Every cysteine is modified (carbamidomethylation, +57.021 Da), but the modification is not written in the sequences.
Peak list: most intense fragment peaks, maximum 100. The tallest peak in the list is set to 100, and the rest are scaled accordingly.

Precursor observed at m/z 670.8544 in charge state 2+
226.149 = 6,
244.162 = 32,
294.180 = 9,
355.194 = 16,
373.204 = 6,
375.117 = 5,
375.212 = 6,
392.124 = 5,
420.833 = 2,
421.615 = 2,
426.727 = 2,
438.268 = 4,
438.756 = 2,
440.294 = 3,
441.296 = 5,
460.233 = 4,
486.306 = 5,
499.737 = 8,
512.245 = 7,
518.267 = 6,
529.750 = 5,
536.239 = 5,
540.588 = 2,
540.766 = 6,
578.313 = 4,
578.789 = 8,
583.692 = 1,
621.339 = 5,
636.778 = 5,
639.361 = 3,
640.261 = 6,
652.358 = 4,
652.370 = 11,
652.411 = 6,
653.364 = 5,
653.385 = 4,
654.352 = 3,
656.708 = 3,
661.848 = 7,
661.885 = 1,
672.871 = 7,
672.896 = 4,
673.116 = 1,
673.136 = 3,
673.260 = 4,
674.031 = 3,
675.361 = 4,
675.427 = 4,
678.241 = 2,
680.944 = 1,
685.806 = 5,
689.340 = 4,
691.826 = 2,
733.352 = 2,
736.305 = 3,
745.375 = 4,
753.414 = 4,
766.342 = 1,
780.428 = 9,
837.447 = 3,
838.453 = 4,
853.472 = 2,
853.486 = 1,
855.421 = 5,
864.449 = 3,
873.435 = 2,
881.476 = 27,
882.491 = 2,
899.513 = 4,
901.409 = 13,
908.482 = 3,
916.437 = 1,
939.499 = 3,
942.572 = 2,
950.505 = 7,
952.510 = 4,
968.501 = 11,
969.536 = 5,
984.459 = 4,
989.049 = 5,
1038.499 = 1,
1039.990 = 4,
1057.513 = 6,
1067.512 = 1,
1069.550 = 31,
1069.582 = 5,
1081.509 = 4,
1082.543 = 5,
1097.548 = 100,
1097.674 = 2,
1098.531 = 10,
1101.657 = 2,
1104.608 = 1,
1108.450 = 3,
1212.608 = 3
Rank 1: LGIRPDQTSEPK (0.99)
PTMs: none
Molecular formula: C57H97N17O20
Monoisotopic mass: 1339.7096 Da
Error: -11.4 ppm
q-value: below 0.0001
Order not fixed by the main ion series: L1-I3, P5-D6, P11-K12
Explained peaks: {"b10": 1097.548, "y2": 244.162, "a10": 1069.550, "b8": 881.476, "y3-H2O": 355.194, "y8": 901.409, "b6": 652.370, "b9": 968.501, "b7": 780.428, "precursor-H2O 2+": 661.848, "b9-H2O": 950.505, "b10-NH3 2+": 540.766, "y9": 1057.513, "y3": 373.204, "y6": 689.340, "y4": 460.233, "b4": 440.294, "b8-NH3": 864.449}

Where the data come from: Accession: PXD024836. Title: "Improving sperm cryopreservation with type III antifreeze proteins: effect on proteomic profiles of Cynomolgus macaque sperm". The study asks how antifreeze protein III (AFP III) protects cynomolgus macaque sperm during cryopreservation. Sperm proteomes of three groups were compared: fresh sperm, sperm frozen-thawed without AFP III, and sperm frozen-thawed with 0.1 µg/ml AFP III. The digest was prepared with trypsin. Acquired on timsTOF Pro.